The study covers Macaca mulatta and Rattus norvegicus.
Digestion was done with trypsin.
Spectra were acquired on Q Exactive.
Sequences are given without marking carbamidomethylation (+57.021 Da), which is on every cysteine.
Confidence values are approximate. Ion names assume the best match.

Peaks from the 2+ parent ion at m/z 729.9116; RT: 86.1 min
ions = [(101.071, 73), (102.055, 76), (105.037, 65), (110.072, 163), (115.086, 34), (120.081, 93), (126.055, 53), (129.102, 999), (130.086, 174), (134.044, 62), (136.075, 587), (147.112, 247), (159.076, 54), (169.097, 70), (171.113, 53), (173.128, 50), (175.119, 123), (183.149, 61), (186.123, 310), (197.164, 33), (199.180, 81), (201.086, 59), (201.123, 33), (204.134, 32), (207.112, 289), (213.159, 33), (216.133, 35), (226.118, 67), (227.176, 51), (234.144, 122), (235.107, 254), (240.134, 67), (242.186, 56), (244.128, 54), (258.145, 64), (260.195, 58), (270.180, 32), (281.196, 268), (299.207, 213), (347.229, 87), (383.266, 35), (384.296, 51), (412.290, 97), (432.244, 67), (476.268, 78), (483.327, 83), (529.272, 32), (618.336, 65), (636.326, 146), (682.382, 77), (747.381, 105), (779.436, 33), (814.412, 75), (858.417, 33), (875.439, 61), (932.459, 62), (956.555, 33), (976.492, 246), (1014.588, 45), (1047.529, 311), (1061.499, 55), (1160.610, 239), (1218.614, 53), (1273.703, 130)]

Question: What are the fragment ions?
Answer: 101.071 immonium Q, 102.055 immonium E, 129.102 y1-H2O, 130.086 y1-NH3, 147.112 y1, 169.097 b2-NH3, 186.123 b2, 216.133 y2-H2O, 234.144 y2, 281.196 b3-H2O, 299.207 b3, 347.229 y3, 384.296 a4, 412.290 b4, 476.268 y4, 483.327 b5, 747.381 y7, 858.417 y8-NH3, 875.439 y8, 976.492 y9, 1047.529 y10, 1160.610 y11, 1273.703 y12

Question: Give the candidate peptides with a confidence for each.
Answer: GKLLATQEAAELSK, probability 99%